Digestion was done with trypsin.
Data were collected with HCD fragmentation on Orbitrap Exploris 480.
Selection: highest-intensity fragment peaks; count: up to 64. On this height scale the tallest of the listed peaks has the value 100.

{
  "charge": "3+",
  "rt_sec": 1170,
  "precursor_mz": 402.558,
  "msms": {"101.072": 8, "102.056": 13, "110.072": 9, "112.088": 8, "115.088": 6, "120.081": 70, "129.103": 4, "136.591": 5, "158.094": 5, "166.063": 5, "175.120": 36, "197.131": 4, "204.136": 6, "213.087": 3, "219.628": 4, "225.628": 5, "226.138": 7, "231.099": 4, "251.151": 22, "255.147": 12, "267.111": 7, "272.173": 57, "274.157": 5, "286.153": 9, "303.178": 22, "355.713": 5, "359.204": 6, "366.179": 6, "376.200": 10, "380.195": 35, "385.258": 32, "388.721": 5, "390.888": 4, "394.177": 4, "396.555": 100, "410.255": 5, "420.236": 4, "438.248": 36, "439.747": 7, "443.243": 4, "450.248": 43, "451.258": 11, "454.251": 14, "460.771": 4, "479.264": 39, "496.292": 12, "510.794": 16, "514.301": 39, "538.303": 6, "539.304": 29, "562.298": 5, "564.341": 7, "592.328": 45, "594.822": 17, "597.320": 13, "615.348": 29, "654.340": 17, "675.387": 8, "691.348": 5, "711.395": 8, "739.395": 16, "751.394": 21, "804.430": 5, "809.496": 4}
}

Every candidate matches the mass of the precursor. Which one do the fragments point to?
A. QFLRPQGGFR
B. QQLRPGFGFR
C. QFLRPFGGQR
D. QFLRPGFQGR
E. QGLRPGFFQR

E.

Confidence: almost certain, 99%
Annotation:
- a1, 101.072
- immonium R-NH3, 112.088
- immonium F, 120.081
- a2, 158.094
- y1, 175.120
- b4-NH3^2+, 219.628
- y3^2+, 225.628
- y2-NH3, 286.153
- y2, 303.178
- y6^2+, 376.200
- precursor-H2O^3+, 396.555
- b4-NH3, 438.248
- b8-H2O^2+, 443.243
- y3, 450.248
- y7^2+, 454.251
- y8^2+, 510.794
- y9^2+, 539.304
- b6-NH3, 592.328
- y4, 597.320
- y5, 654.340
- b7-NH3, 739.395
- y6, 751.394
Looks chimeric with: IHEVLTEIPR, 3+, precursor 402.90. Ions: b2 251.151, y2 272.173, b3 380.195, y3 385.258, b4 479.264, y4 514.301, y5 615.348